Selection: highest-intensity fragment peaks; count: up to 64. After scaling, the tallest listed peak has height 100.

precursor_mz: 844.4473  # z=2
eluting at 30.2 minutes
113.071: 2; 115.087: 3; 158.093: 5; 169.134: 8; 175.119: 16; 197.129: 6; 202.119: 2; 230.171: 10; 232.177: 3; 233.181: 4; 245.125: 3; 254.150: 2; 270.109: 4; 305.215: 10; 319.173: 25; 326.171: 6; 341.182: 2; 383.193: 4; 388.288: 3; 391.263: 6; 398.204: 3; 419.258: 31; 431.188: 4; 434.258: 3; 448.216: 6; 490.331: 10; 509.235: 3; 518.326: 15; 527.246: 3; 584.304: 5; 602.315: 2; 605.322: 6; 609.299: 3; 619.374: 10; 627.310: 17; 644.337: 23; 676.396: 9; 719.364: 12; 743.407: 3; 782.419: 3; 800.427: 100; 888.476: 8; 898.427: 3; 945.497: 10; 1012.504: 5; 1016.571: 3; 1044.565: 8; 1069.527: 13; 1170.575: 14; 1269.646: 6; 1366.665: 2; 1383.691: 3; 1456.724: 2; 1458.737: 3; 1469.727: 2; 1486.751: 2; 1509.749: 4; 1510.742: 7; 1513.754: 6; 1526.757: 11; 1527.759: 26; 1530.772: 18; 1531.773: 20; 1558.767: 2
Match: [+304.2071]-NVTGPDGVPVEGSR
Conf.: high
Calculated monoisotopic mass: 1686.8862 Da | Explained intensity: 69% | Bond coverage: 10 of 13 | Source protein: Y-box-binding protein 3 (YBX3, P16989) | Species: Homo sapiens | Measured neutral mass: 1686.880 Da | Peptide ends: one end was not made by the enzyme | Order not shown by the fragments: P5-D6, P9-V10, G12-S13
Annotation: 158.09 -> y1-17, 169.13 -> internal-VP-28, 175.12 -> y1, 197.13 -> internal-VP, 245.13 -> y2-17, 254.15 -> internal-GVP, 270.11 -> internal-GPD, 305.22 -> tag ion, 319.17 -> y3, 326.17 -> internal-PVE, 383.19 -> internal-PVEG, 391.26 -> a1, 419.26 -> b1, 431.19 -> y4-17, 448.22 -> y4, 490.33 -> a2, 518.33 -> b2, 619.37 -> b3, 627.31 -> y6-17, 644.34 -> y6, 676.40 -> b4, 743.41 -> y7, 782.42 -> y8-18, 800.43 -> y8, 888.48 -> b6, 898.43 -> y9-17, 945.50 -> b7, 1012.50 -> y10, 1016.57 -> a8, 1044.57 -> b8, 1069.53 -> y11, 1170.58 -> y12, 1269.65 -> y13

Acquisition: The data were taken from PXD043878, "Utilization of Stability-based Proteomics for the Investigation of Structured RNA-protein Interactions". Sample organism: Homo sapiens. Sample conditions: strain: LNCaP; material: nuclear lysate. Protease used: trypsin. Which instrument and fragmentation? Orbitrap Exploris 480 and HCD.